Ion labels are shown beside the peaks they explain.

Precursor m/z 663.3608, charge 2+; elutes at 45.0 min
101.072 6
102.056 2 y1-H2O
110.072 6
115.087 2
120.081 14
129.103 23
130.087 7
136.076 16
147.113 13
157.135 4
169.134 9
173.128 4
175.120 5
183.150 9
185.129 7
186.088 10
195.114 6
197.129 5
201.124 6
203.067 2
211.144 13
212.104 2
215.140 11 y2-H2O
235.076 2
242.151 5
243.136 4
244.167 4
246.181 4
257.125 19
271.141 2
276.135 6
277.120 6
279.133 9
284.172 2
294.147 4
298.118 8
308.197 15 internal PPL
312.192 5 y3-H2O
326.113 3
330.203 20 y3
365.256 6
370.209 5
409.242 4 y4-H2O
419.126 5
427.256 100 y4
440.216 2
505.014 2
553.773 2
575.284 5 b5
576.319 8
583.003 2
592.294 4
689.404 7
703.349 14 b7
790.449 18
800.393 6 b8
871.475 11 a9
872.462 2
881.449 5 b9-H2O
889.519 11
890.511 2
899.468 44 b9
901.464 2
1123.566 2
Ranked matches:
1. KMTVN(+0.98)GAPVPPLT (prob. 85%)
Molecular formula: C59H100N14O18S | Explained intensity: 42% | Backbone bonds with an ion: 5 of 12 | From protein: Polycomb group RING finger protein 2 (PCGF2, P35227) | Protein's organism: Homo sapiens | Stretches of unproven order: K1-N5, G6-A7, P11-T13

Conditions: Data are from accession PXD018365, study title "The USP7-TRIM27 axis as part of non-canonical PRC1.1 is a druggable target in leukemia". The sample was prepared from Homo sapiens. Experimental condition: strain: K562; genotype: expressing GFP-RING1B; treatment: vehicle (DMSO); extract: GFP-Trap pull-down. The digest was prepared with trypsin. How were the spectra acquired? On Q Exactive, using HCD.